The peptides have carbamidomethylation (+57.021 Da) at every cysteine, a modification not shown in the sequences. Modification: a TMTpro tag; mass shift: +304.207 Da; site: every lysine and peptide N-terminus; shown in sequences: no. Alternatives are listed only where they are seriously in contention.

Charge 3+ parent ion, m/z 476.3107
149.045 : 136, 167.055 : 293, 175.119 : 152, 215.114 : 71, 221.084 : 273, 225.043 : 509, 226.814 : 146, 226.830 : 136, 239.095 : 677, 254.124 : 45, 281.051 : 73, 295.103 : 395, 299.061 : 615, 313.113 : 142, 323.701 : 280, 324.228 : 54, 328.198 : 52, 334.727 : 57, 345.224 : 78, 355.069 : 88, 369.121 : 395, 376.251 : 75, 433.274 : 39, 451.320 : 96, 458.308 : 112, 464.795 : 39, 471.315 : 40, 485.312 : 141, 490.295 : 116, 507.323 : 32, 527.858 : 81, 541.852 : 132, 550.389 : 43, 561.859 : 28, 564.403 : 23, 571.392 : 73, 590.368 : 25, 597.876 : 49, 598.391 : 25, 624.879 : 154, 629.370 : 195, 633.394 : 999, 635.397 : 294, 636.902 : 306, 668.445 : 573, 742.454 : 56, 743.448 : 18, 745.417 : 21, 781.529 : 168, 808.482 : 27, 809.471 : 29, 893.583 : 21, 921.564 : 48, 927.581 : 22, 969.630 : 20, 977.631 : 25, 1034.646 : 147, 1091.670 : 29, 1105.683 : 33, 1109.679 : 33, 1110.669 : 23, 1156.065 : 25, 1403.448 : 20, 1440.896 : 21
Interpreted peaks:
  175.119 y1 +R
  345.224 y3 +IG
  458.308 y4 +I
  571.392 y5 +L
  668.445 y6 +P
  334.727 y6(2+)
  781.529 y7 +I
  376.251 b1 +A
  433.274 b2 +G
  490.295 b3 +G
  323.701 b4(2+) +R
  485.312 b7(2+) +IPL
  541.852 b8(2+) +I
  598.391 b9(2+) +I
  215.114 y2-NH3
  328.198 y3-NH3
  977.631 y9-NH3
  1034.646 y10-NH3
  629.370 b4-NH3
  742.454 b5-NH3
  324.228 internal-IPL
Peptide candidates: {"AGGRIPLIIGR": "near certain"}
Modifications: only the fixed ones; Theoretical neutral mass: 1425.9105 Da; Mass error: -0.1 ppm; Share of listed intensity explained: 29%; Backbone bonds with an ion: 10 of 10; Observed mass: 1425.910 Da; Residues whose order the peaks leave open: none

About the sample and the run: Enzymatic digestion was performed using trypsin. Mass spectrometer: Orbitrap Fusion Lumos.